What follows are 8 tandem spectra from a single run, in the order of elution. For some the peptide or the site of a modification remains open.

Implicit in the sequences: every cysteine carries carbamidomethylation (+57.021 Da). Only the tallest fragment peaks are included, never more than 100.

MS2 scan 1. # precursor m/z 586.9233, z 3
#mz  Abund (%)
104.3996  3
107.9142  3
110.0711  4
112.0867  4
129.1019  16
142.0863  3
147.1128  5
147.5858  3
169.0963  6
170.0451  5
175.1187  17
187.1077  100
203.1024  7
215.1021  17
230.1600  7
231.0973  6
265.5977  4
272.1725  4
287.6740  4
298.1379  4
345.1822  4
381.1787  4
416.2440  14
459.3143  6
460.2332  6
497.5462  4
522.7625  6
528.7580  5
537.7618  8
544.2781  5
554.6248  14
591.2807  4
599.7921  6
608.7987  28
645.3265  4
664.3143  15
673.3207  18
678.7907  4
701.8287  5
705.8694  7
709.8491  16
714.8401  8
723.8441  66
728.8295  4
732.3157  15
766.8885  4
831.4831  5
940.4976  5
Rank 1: DVTEES(ph)VTEDDKRR (high, 98%)
Peak labels:
  112.0867 imm(R-NH3)
  175.1187 y(1)
  187.1077 a(2)
  203.1024 int TE-CO
  215.1021 b(2)
  230.1600 y(3)²⁺
  231.0973 int TE
  287.6740 y(4)²⁺
  298.1379 b(3)-H2O
  459.3143 y(3)
  460.2332 y(7)²⁺
  544.2781 y(9)-H3PO4²⁺
  608.7987 y(10)-H3PO4²⁺
  673.3207 y(11)-H3PO4²⁺
  723.8441 y(12)-H3PO4²⁺

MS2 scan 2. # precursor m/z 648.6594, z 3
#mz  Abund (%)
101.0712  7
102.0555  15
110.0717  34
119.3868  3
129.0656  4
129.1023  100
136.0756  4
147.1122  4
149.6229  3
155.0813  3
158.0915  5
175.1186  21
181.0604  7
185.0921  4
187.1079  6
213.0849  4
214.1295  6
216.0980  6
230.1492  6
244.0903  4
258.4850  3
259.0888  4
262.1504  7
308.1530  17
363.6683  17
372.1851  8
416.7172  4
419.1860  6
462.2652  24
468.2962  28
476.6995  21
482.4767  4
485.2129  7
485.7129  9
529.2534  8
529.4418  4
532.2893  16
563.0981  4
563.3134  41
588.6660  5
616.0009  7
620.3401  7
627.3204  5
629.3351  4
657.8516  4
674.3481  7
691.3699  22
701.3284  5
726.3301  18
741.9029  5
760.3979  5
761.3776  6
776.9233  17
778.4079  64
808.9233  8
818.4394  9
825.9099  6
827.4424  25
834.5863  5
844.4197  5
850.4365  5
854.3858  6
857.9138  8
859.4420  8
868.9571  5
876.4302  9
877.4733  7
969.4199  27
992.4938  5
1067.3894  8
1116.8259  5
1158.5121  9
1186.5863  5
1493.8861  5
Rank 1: KTAEISSTALRSS(ph)PIM(ox)R (low, 40%) or KTAEIS(ph)STALRSSPIM(ox)R (very low, 20%) or KTAEISS(ph)TALRSSPIM(ox)R (very low, 15%) or KTAEISSTALRS(ph)SPIM(ox)R (very low, 10%)
The peaks do not settle the modification site.
Peak labels, taking the likeliest candidate:
  102.0555 imm(E)
  158.0915 y(1)-NH3
  175.1186 y(1)
  230.1492 b(2)
  532.2893 y(4)
  616.0009 precursor-H3PO4³⁺
  627.3204 precursor-CH4SO³⁺
  657.8516 b(13)-H3PO4²⁺
  701.3284 y(12)²⁺
  808.9233 y(15)-H3PO4²⁺
  825.9099 y(15)-CH4SO²⁺
  857.9138 y(15)²⁺
  859.4420 y(16)-H3PO4²⁺
  876.4302 b(16)-H2O²⁺

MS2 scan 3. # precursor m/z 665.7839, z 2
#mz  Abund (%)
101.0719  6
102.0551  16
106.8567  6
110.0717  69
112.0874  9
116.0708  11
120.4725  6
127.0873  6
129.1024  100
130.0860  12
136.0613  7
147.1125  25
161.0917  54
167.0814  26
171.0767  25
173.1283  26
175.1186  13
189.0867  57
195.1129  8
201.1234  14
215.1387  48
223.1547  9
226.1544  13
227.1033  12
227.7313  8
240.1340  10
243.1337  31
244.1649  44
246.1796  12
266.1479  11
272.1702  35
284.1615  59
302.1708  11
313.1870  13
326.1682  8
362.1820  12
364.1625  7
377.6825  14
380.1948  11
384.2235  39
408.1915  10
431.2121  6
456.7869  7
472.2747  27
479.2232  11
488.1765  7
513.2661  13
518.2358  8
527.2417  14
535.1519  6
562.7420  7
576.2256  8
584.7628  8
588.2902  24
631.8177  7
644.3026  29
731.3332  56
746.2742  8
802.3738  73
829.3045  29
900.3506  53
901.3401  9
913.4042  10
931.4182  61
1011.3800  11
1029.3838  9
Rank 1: TSLEASMEAS(ph)PK (high, 99%)
Peak labels:
  102.0551 imm(E)
  129.1024 y(1)-H2O
  130.0860 y(1)-NH3
  147.1125 y(1)
  161.0917 a(2)
  171.0767 b(2)-H2O
  173.1283 int SL-CO
  189.0867 b(2)
  201.1234 int SL
  215.1387 int LE-CO
  226.1544 y(2)-H2O
  243.1337 int LE
  244.1649 y(2)
  284.1615 b(3)-H2O
  302.1708 b(3)
  313.1870 y(3)-H3PO4
  384.2235 y(4)-H3PO4
  431.2121 b(4)
  513.2661 y(5)-H3PO4
  562.7420 y(10)-H2O²⁺
  644.3026 y(6)-H3PO4
  731.3332 y(7)-H3PO4
  802.3738 y(8)-H3PO4
  900.3506 y(8)
  931.4182 y(9)-H3PO4
  1011.3800 y(9)-H2O
  1029.3838 y(9)

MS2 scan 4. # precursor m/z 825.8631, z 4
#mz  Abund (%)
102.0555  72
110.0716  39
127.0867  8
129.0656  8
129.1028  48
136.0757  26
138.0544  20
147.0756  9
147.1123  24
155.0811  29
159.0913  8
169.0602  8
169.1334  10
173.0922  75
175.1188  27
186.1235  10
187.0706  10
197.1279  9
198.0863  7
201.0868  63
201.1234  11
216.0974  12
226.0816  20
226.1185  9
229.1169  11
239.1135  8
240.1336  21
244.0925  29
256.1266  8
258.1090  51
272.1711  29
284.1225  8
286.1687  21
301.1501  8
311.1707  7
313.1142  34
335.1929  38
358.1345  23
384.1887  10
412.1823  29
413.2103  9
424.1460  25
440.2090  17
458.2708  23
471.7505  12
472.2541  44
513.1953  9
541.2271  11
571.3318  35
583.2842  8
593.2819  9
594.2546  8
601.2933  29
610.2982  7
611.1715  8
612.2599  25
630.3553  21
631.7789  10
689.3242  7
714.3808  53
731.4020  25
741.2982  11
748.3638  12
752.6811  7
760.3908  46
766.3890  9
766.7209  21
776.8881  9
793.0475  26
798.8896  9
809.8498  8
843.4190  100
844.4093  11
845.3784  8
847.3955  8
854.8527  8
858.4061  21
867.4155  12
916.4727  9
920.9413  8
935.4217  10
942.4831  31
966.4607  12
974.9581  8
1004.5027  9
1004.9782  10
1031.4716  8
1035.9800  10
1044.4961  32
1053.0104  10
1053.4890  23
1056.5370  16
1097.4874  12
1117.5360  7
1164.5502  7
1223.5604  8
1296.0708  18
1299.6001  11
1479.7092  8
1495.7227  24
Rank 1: AEGAS(ph)DVENNEGVTNHTPVNENVELEHSTK (high, 99%)
Peak labels:
  102.0555 imm(E)
  110.0716 imm(H)
  129.0656 int GA
  129.1028 y(1)-H2O
  147.1123 y(1)
  169.0602 int EG-H2O
  169.1334 int PV-CO
  173.0922 a(2)
  187.0706 int EG
  197.1279 int PV
  198.0863 int TN-H2O
  201.0868 b(2)
  201.1234 int VT
  216.0974 int TN
  226.0816 int EN-H2O
  229.1169 int VE
  239.1135 int HT
  244.0925 int EN
  258.1090 b(3)
  301.1501 y(5)²⁺
  311.1707 int PVN
  335.1929 y(3)
  358.1345 int ENN
  413.2103 y(7)-H2O²⁺
  471.7505 y(8)²⁺
  472.2541 y(4)
  513.1953 b(6)-H3PO4
  583.2842 y(5)-H2O
  593.2819 y(10)²⁺
  601.2933 y(5)
  611.1715 b(6)
  612.2599 b(7)-H3PO4
  714.3808 y(6)
  741.2982 b(8)-H3PO4
  748.3638 y(13)²⁺
  798.8896 y(14)²⁺
  843.4190 y(7)
  858.4061 y(15)-H2O²⁺
  867.4155 y(15)²⁺
  942.4831 y(8)
  966.4607 y(17)-NH3²⁺
  974.9581 y(17)²⁺
  1044.4961 y(19)-NH3²⁺
  1053.0104 y(19)²⁺
  1056.5370 y(9)
  1117.5360 y(20)²⁺
  1299.6001 y(11)
  1495.7227 y(13)

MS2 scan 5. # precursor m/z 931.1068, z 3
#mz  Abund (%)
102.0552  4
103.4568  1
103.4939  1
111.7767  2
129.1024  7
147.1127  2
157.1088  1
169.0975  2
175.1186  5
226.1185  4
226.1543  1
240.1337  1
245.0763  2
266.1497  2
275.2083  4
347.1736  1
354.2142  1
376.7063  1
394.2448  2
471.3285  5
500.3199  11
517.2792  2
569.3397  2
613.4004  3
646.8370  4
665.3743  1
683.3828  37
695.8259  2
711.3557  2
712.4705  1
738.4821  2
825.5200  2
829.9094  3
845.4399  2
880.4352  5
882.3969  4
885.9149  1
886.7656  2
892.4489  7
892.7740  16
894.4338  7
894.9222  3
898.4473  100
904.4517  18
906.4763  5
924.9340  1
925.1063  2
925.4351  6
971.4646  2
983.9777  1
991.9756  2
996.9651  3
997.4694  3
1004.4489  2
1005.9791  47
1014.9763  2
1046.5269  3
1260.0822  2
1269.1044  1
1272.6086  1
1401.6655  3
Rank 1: RALVEFESNPEETREPGS(ph)PPSVQR (fairly high, 90%)
Peak labels:
  102.0552 imm(E)
  157.1088 y(1)-H2O
  175.1186 y(1)
  376.7063 y(7)-H3PO4²⁺
  569.3397 b(5)
  646.8370 y(12)-H3PO4²⁺
  665.3743 y(6)-H2O
  683.3828 y(6)
  695.8259 y(12)²⁺
  711.3557 y(13)-H3PO4²⁺
  829.9094 b(14)²⁺
  845.4399 b(7)
  885.9149 b(15)-NH3²⁺
  894.4338 b(15)²⁺
  898.4473 precursor-H3PO4³⁺
  906.4763 y(9)-H3PO4
  924.9340 y(17)-H3PO4²⁺
  925.1063 precursor-H2O³⁺
  925.4351 precursor-NH3³⁺
  971.4646 b(17)²⁺
  1004.4489 y(9)
  1005.9791 b(18)-H3PO4²⁺
  1046.5269 b(9)
  1269.1044 y(23)-H3PO4²⁺
  1272.6086 b(11)
  1401.6655 b(12)

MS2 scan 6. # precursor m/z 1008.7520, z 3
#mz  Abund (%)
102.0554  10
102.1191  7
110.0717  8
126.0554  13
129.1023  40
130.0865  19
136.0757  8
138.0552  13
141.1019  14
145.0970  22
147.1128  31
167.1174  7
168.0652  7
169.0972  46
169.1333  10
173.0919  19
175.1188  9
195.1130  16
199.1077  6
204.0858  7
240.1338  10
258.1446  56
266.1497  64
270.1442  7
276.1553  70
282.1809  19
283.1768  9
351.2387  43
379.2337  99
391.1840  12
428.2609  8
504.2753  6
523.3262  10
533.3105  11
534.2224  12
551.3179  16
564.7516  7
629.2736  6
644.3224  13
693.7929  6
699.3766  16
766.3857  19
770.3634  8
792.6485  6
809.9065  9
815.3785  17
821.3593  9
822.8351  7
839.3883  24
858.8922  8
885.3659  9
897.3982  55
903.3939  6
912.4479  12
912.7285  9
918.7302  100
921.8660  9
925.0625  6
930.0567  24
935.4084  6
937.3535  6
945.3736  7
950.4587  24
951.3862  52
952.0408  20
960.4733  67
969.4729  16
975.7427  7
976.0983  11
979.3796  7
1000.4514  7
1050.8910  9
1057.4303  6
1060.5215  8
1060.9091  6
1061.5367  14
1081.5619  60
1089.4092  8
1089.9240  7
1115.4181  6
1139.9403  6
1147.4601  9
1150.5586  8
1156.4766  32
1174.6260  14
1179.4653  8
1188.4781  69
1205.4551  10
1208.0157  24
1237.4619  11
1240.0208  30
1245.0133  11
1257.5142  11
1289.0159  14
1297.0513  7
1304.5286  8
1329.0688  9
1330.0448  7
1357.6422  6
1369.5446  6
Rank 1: TAPPALPTGYDS(ph)EEEEESRPM(ox)SYDEK (high, 99%)
Peak labels:
  102.0554 imm(E)
  129.1023 y(1)-H2O
  130.0865 y(1)-NH3
  136.0757 imm(Y)
  145.0970 a(2)
  147.1128 y(1)
  173.0919 b(2)
  258.1446 y(2)-H2O
  266.1497 int APP
  270.1442 b(3)
  276.1553 y(2)
  282.1809 int PAL
  379.2337 int PPAL
  391.1840 y(3)
  523.3262 a(6)
  533.3105 b(6)-H2O
  534.2224 int PTGYD
  551.3179 b(6)
  564.7516 y(9)²⁺
  629.2736 y(10)²⁺
  693.7929 y(11)²⁺
  822.8351 y(13)²⁺
  885.3659 y(7)
  921.8660 y(15)-H3PO4²⁺
  951.3862 y(24)³⁺
  976.0983 precursor-H3PO4³⁺
  979.3796 y(16)-H3PO4²⁺
  1060.9091 y(17)-H3PO4²⁺
  1139.9403 y(19)-H3PO4²⁺
  1188.4781 y(20)-H3PO4²⁺
  1237.4619 y(20)²⁺
  1245.0133 y(21)-H3PO4²⁺
  1329.0688 y(23)-H3PO4²⁺
  1369.5446 y(11)-NH3

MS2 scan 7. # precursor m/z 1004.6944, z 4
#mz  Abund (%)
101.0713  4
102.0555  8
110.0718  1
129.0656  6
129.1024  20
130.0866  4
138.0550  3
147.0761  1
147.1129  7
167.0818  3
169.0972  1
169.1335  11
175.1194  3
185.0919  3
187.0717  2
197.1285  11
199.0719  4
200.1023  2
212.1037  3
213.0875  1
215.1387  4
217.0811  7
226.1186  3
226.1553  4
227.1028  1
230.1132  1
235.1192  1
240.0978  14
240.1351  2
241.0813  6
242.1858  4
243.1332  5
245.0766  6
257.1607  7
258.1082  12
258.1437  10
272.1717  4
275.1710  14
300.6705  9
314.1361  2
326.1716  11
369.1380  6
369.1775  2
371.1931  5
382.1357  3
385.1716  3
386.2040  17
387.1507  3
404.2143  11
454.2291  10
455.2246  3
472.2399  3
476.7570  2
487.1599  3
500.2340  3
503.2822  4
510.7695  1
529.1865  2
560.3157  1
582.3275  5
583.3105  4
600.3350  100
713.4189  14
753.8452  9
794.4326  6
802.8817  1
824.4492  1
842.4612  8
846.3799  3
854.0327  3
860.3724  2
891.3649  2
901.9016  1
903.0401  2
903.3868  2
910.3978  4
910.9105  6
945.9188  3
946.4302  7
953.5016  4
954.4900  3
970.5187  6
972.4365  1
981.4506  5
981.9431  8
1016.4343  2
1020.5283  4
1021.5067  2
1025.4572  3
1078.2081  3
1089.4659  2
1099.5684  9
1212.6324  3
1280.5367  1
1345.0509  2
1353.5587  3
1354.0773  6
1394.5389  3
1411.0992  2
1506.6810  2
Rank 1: LKNGFPHPEPDCNPSEAASEES(ph)NSEIEQEIPVEQK (very low, 35%) or LKNGFPHPEPDCNPSEAASEESNS(ph)EIEQEIPVEQK (very low, 30%) or LKNGFPHPEPDCNPSEAAS(ph)EESNSEIEQEIPVEQK (very low, 20%) or LKNGFPHPEPDCNPS(ph)EAASEESNSEIEQEIPVEQK (very low, 10%)
The peaks do not settle the modification site.
Peak labels, taking the likeliest candidate:
  101.0713 imm(Q)
  102.0555 imm(E)
  110.0718 imm(H)
  129.1024 y(1)-H2O
  130.0866 y(1)-NH3
  147.1129 y(1)
  167.0818 int PS-H2O
  169.1335 int PV-CO
  185.0919 int PS
  197.1285 int PV
  199.0719 int SE-H2O
  212.1037 int NP
  213.0875 int PD
  215.1387 int EI-CO
  217.0811 int SE
  227.1028 int PE
  230.1132 int AAS
  235.1192 int PH
  240.0978 int EQ-H2O
  242.1858 b(2)
  243.1332 int EI
  257.1607 y(2)-H2O
  258.1082 int EQ
  258.1437 y(2)-NH3
  275.1710 y(2)
  300.6705 y(5)²⁺
  314.1361 int PSE
  326.1716 int PVE
  369.1380 int EQE-H2O
  371.1931 int IEQ
  385.1716 int PSEA
  386.2040 y(3)-H2O
  387.1507 int EQE
  404.2143 y(3)
  454.2291 int PVEQ
  476.7570 y(8)-H2O²⁺
  487.1599 int PDCN
  500.2340 int EIEQ
  503.2822 y(4)
  510.7695 b(9)²⁺
  560.3157 b(5)
  582.3275 y(5)-H2O
  583.3105 y(5)-NH3
  600.3350 y(5)
  713.4189 y(6)
  753.8452 b(13)²⁺
  794.4326 b(7)
  824.4492 y(7)-H2O
  842.4612 y(7)
  846.3799 y(14)-H2O²⁺
  901.9016 b(16)-NH3²⁺
  910.3978 b(16)²⁺
  910.9105 y(15)-H2O²⁺
  945.9188 b(17)²⁺
  953.5016 y(8)-NH3
  970.5187 y(8)
  972.4365 b(18)-H2O²⁺
  981.4506 b(18)²⁺
  1016.4343 b(19)-NH3²⁺
  1020.5283 b(9)
  1089.4659 b(20)²⁺
  1099.5684 y(9)
  1212.6324 y(10)
  1353.5587 b(25)-H3PO4²⁺
  1506.6810 b(13)

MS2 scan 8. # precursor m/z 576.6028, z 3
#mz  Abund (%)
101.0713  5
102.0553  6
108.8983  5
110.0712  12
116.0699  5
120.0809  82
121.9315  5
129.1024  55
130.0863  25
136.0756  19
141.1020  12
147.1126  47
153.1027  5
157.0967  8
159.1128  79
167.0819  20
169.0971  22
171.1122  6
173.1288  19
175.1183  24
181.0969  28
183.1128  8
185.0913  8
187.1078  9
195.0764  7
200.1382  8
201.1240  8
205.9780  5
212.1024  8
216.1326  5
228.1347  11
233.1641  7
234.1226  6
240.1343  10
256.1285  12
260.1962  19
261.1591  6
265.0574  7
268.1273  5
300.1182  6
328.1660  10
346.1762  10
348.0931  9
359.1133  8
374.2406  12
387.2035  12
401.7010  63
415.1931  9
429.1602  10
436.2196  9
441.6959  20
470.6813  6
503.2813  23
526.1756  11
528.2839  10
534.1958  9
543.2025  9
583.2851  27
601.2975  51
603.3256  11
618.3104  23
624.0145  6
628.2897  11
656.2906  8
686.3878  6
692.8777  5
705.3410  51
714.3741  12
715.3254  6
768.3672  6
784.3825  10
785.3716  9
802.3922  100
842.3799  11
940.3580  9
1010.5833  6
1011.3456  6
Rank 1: SVS(ph)PTFLNPSDENLK (medium, 75%) or S(ph)VSPTFLNPSDENLK (very low, 15%) or SVSPT(ph)FLNPSDENLK (very low, 5%)
The peaks do not settle the modification site.
Peak labels, taking the likeliest candidate:
  102.0553 imm(E)
  120.0809 imm(F)
  129.1024 y(1)-H2O
  130.0863 y(1)-NH3
  147.1126 y(1)
  157.0967 int PS-CO
  159.1128 a(2)
  167.0819 int PS-H2O
  169.0971 b(2)-H2O
  185.0913 int PS
  187.1078 b(2)
  200.1382 int LN-CO
  212.1024 int NP
  228.1347 int LN
  233.1641 int FL-CO
  256.1285 b(3)-H3PO4
  260.1962 y(2)
  261.1591 int FL
  265.0574 int S(ph)P
  300.1182 int PSD
  328.1660 int PTF-H2O
  346.1762 int PTF
  374.2406 y(3)
  401.7010 y(7)²⁺
  429.1602 int PSDE
  503.2813 y(4)
  534.1958 b(5)-H2O
  543.2025 int PSDEN
  601.2975 b(6)-H3PO4
  618.3104 y(5)
  656.2906 int PSDENL
  705.3410 y(6)
  714.3741 b(7)-H3PO4
  784.3825 y(7)-H2O
  785.3716 y(7)-NH3
  802.3922 y(7)

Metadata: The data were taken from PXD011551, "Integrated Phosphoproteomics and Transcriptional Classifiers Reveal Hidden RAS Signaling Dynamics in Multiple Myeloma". This sample is of Homo sapiens origin. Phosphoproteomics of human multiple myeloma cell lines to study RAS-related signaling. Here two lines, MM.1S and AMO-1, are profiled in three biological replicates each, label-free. Conditions of this sample: health: multiple myeloma; strain: AMO-1; extract: phosphopeptide enrichment (Fe3+-IMAC). The protease used was trypsin. Instrument and fragmentation method: Q Exactive Plus, HCD.